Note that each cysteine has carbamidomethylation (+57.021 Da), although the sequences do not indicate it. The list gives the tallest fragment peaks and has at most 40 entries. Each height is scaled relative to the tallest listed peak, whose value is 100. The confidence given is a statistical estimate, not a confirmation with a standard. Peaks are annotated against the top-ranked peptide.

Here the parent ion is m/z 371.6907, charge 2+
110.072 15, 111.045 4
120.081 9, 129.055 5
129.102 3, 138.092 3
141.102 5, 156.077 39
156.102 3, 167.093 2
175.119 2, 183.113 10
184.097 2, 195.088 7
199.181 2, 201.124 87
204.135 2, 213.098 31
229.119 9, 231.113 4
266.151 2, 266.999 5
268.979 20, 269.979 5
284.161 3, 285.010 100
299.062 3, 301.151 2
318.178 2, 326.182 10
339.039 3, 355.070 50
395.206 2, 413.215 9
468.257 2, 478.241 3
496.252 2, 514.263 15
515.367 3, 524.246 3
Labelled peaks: y1+ +H 156.08; y2+ +G 213.10; y3+ +L 326.18; y4+ +S 413.22; y5+ +T 514.26; b2+ +DL 229.12; y2-H2O+ 195.09; y4-H2O+ 395.21; y5-H2O+ 496.25; a2+ 201.12; immonium H 110.07
Sequences that fit:
1. DLTSLGH, secure, 99%
Elemental formula: C31H51N9O12 | Calculated mass: 741.3657 Da | Precursor error: +1.5 ppm | Intensity explained: 46% | Bond coverage: 5 of 6 | Source protein: Complement component C6 (C6, P13671) | Residues: 257-263 | Protein's organism: Homo sapiens | Neutral mass: 741.367 Da

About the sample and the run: The analysed material came from Homo sapiens. Fragmentation by HCD.